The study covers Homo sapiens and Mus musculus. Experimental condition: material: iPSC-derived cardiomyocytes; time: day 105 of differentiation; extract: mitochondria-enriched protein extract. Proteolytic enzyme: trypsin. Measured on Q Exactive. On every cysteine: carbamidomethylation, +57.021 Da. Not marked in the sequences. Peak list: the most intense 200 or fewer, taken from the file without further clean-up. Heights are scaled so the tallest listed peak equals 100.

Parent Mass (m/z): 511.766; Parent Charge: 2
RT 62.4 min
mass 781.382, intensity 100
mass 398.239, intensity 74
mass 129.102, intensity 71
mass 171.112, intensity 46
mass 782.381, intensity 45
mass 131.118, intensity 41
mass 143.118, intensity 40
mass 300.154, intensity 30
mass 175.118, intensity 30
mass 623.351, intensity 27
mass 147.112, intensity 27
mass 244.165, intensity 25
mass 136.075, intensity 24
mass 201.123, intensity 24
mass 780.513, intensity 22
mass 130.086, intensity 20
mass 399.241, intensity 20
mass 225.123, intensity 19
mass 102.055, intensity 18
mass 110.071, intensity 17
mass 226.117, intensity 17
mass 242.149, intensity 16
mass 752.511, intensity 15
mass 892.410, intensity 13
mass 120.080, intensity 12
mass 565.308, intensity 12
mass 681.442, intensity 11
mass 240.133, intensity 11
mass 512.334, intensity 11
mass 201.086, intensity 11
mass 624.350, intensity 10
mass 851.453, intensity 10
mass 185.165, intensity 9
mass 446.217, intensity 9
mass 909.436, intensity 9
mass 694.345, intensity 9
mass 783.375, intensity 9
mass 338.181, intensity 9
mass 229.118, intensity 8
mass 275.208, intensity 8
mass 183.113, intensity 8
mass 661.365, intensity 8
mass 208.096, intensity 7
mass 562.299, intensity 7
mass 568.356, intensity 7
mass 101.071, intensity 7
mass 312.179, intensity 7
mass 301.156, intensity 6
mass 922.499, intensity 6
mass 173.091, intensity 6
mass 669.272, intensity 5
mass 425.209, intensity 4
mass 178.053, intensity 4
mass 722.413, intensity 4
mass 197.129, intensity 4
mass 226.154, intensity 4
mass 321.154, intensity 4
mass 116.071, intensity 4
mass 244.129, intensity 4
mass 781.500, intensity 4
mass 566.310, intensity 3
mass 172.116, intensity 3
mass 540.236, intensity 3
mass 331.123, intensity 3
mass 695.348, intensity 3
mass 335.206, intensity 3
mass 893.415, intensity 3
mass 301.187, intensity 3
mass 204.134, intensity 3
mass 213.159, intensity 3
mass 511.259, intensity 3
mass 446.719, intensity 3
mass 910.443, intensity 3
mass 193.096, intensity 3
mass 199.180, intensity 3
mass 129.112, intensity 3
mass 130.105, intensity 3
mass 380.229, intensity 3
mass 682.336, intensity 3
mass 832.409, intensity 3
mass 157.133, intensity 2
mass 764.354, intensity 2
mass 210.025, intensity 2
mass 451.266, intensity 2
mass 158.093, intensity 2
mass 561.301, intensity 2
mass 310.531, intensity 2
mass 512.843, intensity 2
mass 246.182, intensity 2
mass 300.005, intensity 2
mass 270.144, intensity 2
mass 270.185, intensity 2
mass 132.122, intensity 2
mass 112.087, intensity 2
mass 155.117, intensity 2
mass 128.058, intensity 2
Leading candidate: LQSENLYR - very high, 99%
Elemental formula: C44H71N13O15; Intensity explained: 31%; Backbone bonds with an ion: 7 of 7; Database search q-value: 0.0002; Order not fixed by the main ion series: none
Matched peaks: immonium Q 101.071, immonium E 102.055, immonium R-NH3 112.087, immonium R 129.112, immonium Y 136.075, y1-NH3 158.093, y1 175.118, b2-NH3 225.123, b2 242.149, a3 301.187, y2-NH3 321.154, internal-SEN 331.123, y2 338.181, y7-H2O^2 446.217, y7-H2O^2 13C 446.719, y3 451.266, y4 565.308, y4 13C 566.310, y5 694.345, y5 13C 695.348, y6-NH3 764.354, y6 781.382, y6 13C 782.381, y7-NH3 892.410, y7-NH3 13C 893.415, y7 909.436, y7 13C 910.443